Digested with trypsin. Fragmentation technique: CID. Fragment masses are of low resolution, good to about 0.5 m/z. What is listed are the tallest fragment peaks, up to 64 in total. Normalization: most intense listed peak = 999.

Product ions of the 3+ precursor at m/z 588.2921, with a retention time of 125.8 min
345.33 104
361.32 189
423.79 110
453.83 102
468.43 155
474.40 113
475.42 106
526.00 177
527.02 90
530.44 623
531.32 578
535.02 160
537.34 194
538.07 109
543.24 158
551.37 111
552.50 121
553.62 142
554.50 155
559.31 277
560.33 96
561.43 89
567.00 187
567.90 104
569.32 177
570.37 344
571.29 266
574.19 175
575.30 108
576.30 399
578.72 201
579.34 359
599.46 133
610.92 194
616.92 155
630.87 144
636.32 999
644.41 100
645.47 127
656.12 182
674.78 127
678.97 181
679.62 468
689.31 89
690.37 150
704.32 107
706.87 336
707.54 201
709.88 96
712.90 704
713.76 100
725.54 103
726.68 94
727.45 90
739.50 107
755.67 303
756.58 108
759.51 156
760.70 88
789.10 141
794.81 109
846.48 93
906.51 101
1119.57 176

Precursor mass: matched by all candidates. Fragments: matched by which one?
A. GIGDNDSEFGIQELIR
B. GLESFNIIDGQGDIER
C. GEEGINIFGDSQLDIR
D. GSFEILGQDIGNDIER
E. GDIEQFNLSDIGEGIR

(E)
Matching the b and y ions to the spectrum gives 2 for A, 1 for B, 7 for C, 2 for D and 14 for E.

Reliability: 0.99
Fragment matches: 345.33 is y(3), 423.79 is y(8)++, 474.40 is y(4), 537.34 is y(10)++, 543.24 is b(5), 610.92 is y(11)++, 616.92 is b(11)++, 636.32 is b(12)-H2O++, 644.41 is y(6), 645.47 is b(12)++, 674.78 is y(12)++, 690.37 is b(6), 709.88 is b(13)++, 739.50 is y(13)++, 759.51 is y(7), 760.70 is y(7) iso1, 794.81 is b(15)++, 846.48 is y(8), 1119.57 is b(10)